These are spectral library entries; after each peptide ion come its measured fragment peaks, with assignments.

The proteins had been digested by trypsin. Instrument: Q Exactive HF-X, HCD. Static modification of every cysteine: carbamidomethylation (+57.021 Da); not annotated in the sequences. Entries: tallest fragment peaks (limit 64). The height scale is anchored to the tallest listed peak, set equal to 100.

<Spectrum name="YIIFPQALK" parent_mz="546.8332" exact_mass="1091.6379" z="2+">
<moz>101.0726 104.0545 113.0727 117.1042 120.0825 129.1041 136.0776 147.1148 157.1356 171.1151 173.1308 175.1211 185.1307 187.1102 201.1261 215.1055 215.1415 216.1006 225.1629 226.1219 228.1371 229.1204 233.1679 243.1362 244.0957 246.1854 249.1630 261.1638 270.1847 272.1753 277.1584 285.1600 287.2116 297.1599 302.1391 319.1767 331.2394 343.1662 346.1458 363.1712 388.2612 390.2426 402.7088 410.2449 434.2094 444.2317 466.2473 528.2563 529.3245 556.3525 579.3325 599.3605 670.4019 694.3609 703.4233 746.4268 805.3947 816.5087 822.4214 851.4675 891.5015 892.4932 921.4874 978.5123</moz>
<intensity>9.5 5.6 6.4 4.0 13.6 20.2 70.8 10.1 9.5 16.0 54.6 8.0 7.7 13.2 17.8 9.0 10.3 6.5 4.8 7.0 8.7 6.2 8.9 5.4 5.0 4.7 100.0 6.2 6.6 34.3 37.4 4.7 4.6 11.4 7.0 19.8 7.4 4.1 4.0 8.2 4.6 4.3 11.2 9.4 4.1 4.1 29.3 4.2 4.5 57.9 24.4 4.8 4.1 42.5 30.3 4.3 11.7 53.0 46.3 6.4 7.3 15.7 5.9 25.9</intensity>
<label>"immonium Q" "" "" "" "immonium F" "y1-H2O" "immonium Y" "y1" "" "" "" "" "" "" "" "" "" "" "" "" "" "" "" "" "" "" "a2" "" "" "" "b2" "" "" "internal PQA" "" "" "y3" "" "" "" "" "b3" "" "internal PQAL" "" "internal FPQA" "" "" "" "y5" "" "" "" "" "y6" "" "" "y7" "" "" "" "" "" ""</label>
</Spectrum>
Estimated probability: 99%